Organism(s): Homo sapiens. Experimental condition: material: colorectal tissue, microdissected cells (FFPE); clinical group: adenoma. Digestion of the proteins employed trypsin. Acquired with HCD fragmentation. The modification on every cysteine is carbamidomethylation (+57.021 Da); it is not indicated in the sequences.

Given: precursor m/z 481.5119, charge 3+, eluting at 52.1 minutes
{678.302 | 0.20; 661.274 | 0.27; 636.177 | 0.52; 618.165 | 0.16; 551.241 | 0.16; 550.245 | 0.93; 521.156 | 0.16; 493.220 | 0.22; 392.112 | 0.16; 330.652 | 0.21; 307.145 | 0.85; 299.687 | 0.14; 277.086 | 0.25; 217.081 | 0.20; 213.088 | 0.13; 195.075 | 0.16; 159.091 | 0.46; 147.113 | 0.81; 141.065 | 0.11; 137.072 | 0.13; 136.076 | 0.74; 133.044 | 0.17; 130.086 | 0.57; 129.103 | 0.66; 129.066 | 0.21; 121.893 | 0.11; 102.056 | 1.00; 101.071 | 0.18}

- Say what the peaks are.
  147.11 → y1 +K
307.15 → y2 +C
493.22 → y3 +W
550.25 → y4 +G
678.30 → y5 +Q
277.09 → b2 +M[Oxidation]E
392.11 → b3 +D
521.16 → b4 +E
636.18 → b5 +D
129.10 → y1-18
130.09 → y1-17
661.27 → y5-17
213.09 → b2-64
618.17 → b5-18
101.07 → imm(Q)
102.06 → imm(E)
133.04 → imm(C(cam))
159.09 → imm(W)

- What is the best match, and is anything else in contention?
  {"M[Oxidation]EDEDEQGWCK": 0.99}

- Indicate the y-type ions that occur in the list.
  y1, y2, y3, y4 and y5.

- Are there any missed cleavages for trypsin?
  There are none.

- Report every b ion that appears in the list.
  b2, b3, b4 and b5.

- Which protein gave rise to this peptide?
  Protein kinase C and casein kinase substrate in neurons protein 2 (PACSIN2, Q9UNF0), residues 456 to 466.